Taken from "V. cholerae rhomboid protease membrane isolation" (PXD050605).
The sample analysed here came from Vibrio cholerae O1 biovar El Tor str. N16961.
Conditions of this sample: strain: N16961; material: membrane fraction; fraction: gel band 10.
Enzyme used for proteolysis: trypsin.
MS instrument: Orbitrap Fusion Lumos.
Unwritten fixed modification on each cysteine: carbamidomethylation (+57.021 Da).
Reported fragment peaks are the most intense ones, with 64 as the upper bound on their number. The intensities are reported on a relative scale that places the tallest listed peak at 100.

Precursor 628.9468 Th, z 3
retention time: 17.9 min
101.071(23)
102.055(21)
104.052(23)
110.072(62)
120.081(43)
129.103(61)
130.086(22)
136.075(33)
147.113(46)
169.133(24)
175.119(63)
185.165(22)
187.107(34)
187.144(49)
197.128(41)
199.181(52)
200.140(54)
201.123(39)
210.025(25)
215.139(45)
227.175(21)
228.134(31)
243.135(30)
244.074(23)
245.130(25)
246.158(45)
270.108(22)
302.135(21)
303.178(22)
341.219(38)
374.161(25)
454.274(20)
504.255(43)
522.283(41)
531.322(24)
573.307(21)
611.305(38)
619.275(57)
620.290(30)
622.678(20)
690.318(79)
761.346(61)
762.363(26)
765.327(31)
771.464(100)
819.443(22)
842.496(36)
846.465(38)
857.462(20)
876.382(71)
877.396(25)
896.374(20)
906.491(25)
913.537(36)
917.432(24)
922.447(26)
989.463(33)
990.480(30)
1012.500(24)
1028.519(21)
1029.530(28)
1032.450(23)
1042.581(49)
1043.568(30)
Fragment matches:
* 175.119 = y(1)
* 246.158 = y(2)
* 303.178 = y(3)
* 504.255 = y(5)
* 619.275 = y(6)
* 690.318 = y(7)
* 761.346 = y(8)
* 876.382 = y(9)
* 989.463 = y(10)
* 877.396 = y(16)++
* 245.130 = b(2)
* 896.374 = b(7)
* 101.071 = imm(Q)
* 104.052 = imm(M)
First choice: MIQM[+15.9949]QTM[+15.9949]LDAADNSGAR
Posterior probability: 65%
Not ruled out: M[+15.9949]IQM[+15.9949]QTMLDAADNSGAR (confidence 30%)
Positional isomers that this scan does not fully resolve.
From protein: Large ribosomal subunit protein uL14 (rplN, Q9KNZ4)
Species: Vibrio cholerae
Observed mass: 1883.819 Da